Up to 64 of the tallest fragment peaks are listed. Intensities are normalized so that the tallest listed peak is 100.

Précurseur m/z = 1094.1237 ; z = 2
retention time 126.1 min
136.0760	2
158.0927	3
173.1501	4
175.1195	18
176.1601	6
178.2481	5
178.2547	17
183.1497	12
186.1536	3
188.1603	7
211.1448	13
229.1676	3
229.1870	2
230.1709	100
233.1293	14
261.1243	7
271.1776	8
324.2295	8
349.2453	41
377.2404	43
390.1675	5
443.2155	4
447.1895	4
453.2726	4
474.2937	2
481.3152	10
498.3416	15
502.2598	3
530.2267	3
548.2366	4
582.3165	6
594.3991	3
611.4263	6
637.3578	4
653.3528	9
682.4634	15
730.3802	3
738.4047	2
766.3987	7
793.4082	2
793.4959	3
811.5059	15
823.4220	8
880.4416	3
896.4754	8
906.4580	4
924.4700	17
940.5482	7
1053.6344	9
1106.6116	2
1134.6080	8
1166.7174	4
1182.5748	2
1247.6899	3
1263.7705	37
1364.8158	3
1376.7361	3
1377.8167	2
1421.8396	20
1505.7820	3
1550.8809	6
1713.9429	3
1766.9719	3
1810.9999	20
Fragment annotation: y1 +R 175.1195, y4 +PIL 498.3416, y5 +L 611.4263, y6 +A 682.4634, y7 +E 811.5059, y8 +E 940.5482, y9 +L 1053.6344, y10 +L 1166.7174, y11 +P 1263.7705, y12 +T 1364.8158, y13 +G 1421.8396, y14 +E 1550.8809, y15 +Y 1713.9429, y16 +P 1810.9999, b1 +[TMT6plex]-F 377.2404, b2 +P 474.2937, b3 +Y 637.3578, b4 +E 766.3987, b5 +G 823.4220, b6 +T 924.4700, b8 +PL 1134.6080, b9 +L 1247.6899, b10 +E 1376.7361, b11 +E 1505.7820, y1-17 158.0927, y2-17 271.1776, y4-17 481.3152, y5-17 594.3991, y7-18 793.4959, b6-18 906.4580, a1 349.2453, a4 738.4047, a6 896.4754, a8 1106.6116, internal PL-28 183.1497, internal PL 211.1448, internal PY-28 233.1293, internal PY 261.1243, internal PLL 324.2295, internal PYE 390.1675, internal LEEA 443.2155, internal PYEG 447.1895, internal PLLE 453.2726, internal PYEGT 548.2366, internal PLLEE 582.3165, internal PLLEEA 653.3528, immonium Y 136.0760, whole tag 230.1709
Interpretation: [TMT6plex]-FPYEGTPLLEEALPILR (confidence 99%)
Modified residues: a TMT 6/10/11-plex tag on the N-terminus
Formula: C101[13C]4H164N21[15N]O28
Theoretical neutral mass: 2186.2190 Da
Error: +6.3 ppm
Matched intensity: 89%
Cleavages seen: 14 of 16
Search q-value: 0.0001
From protein: DNA polymerase III subunit alpha (Dhaf_2410, B8FTK4)
Organism: Desulfitobacterium hafniense
Precursor neutral mass: 2186.233 Da
Order not shown by the fragments: P14-L16

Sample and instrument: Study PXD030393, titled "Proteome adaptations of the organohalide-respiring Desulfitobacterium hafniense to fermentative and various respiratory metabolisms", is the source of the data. The sample analysed here came from Desulfitobacterium hafniense DCB-2. Experimental condition: strain: DCB-2; material: cells; extract: OFF-Gel peptide fraction; fraction: 01. The protein sample was treated with trypsin for digestion. Acquired on Orbitrap Fusion Lumos with HCD.